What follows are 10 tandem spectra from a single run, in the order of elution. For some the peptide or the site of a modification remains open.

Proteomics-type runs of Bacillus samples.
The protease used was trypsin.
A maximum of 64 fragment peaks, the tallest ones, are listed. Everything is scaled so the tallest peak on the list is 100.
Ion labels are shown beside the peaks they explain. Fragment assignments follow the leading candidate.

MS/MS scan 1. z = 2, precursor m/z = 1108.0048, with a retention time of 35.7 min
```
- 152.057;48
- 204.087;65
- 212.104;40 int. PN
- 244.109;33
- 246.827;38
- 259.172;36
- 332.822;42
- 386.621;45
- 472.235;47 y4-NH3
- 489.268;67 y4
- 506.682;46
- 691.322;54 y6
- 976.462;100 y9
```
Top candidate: YKPNM[Oxidation]TC[Carbamidomethyl]QVTGEVSDDNLK, tentative, 60%

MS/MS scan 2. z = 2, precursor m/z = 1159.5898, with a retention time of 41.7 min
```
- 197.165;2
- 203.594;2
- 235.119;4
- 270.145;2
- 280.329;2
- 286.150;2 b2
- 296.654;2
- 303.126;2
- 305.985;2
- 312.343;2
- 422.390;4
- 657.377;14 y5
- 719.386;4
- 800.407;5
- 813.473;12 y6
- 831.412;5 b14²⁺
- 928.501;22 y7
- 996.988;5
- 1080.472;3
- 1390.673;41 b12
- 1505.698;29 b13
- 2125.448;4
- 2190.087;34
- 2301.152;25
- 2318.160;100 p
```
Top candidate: REGYIIGVHYSDDRPHLYK, tentative, 60%

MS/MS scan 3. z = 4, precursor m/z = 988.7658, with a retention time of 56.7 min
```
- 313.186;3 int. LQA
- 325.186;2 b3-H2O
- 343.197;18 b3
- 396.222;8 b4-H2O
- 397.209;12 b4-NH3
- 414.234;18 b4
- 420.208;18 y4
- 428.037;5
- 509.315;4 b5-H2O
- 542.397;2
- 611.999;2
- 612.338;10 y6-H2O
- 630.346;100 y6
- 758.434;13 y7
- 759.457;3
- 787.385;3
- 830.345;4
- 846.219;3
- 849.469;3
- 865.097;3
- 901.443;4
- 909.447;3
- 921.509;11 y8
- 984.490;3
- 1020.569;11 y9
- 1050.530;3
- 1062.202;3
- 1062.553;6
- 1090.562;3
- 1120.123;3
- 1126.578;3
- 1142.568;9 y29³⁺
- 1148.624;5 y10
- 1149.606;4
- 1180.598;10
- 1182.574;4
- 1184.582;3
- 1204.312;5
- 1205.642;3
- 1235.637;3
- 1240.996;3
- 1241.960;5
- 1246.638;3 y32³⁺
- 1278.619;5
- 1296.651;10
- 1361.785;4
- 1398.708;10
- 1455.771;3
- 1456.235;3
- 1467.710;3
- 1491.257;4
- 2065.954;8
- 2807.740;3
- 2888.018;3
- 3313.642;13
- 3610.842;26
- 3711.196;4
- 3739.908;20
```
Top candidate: TLQALIEHHDALRMVYREENGDIVQVYKPIGESK, good, 90%

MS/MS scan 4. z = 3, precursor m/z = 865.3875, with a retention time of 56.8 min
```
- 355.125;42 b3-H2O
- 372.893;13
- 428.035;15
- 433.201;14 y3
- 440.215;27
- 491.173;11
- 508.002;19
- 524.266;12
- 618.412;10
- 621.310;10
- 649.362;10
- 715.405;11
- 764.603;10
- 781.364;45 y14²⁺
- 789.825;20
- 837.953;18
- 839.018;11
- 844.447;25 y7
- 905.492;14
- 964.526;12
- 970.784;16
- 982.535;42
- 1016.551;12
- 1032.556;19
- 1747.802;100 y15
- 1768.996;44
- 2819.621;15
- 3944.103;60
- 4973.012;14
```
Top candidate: EQDIM[Oxidation]DVWFDSGSSHQAVLEER, tentative, 60%

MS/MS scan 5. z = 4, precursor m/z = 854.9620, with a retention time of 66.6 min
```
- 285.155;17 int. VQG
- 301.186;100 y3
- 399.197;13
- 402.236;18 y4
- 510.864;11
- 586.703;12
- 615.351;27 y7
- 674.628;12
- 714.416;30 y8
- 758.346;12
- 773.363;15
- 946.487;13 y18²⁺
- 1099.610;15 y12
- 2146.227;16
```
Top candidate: VIVQGITGSTALFHTKQMLEYGTNIVGGVTPGK, tentative, 60%

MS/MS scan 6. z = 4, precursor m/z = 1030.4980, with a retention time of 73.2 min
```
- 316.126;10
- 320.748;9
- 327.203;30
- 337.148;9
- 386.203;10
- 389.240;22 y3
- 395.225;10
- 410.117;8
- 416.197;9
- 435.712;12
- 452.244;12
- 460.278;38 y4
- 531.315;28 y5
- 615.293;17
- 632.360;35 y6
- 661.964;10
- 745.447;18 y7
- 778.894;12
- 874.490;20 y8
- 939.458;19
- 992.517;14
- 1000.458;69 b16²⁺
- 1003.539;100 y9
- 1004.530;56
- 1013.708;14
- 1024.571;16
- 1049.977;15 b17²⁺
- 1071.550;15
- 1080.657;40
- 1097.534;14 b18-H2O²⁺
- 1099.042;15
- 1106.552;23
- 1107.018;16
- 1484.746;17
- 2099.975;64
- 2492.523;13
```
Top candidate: SFSENVKQRFEAM[Oxidation]NWEVLYVEDGNNIEELTAAIEK, good, 90%

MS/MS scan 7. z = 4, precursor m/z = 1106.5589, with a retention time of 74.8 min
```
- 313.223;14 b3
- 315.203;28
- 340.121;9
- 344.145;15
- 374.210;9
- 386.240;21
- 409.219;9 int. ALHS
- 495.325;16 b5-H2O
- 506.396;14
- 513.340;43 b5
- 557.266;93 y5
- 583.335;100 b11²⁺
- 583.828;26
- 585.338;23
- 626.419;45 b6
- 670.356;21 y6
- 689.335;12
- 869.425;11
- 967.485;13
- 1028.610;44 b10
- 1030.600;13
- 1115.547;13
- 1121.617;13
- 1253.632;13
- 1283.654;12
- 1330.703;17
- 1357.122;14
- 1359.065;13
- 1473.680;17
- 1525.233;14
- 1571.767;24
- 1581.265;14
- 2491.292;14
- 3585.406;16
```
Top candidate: KALSILTVSDHVLTGEETTAEERQTTFHDMIEVALHSVSQ, tentative, 60%

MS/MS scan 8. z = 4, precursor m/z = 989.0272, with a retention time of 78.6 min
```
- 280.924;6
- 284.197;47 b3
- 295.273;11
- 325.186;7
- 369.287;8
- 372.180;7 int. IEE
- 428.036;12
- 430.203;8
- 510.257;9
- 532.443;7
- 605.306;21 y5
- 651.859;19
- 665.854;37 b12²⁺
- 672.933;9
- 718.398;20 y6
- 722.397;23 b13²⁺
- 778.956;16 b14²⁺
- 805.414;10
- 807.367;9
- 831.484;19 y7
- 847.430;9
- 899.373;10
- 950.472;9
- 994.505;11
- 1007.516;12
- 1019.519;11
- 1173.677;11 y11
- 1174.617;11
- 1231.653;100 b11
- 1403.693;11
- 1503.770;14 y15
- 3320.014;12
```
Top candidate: IGLIKHSDTEHVLLFDMHHIISDGASVGVLIEELSK, good, 90%

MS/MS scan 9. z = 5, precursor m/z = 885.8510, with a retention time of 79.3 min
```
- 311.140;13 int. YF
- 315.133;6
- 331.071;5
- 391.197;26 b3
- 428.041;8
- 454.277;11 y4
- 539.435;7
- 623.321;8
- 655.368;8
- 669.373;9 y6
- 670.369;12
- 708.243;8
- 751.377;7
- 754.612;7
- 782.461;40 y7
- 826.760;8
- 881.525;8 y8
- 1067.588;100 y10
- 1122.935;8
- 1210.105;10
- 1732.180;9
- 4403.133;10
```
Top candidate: NLYFVC[Carbamidomethyl]LTHFSETVDGYVAFKPINLDNTVGEVLSQHGLK, tentative, 60%

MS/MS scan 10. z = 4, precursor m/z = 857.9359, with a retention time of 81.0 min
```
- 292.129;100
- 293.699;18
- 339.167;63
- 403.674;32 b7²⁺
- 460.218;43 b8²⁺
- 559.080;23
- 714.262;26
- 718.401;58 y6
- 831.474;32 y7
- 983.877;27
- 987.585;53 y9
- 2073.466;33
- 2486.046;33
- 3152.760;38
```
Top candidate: HSDTEHVLLFDMHHIISDGASVGVLIEELSK, tentative, 60%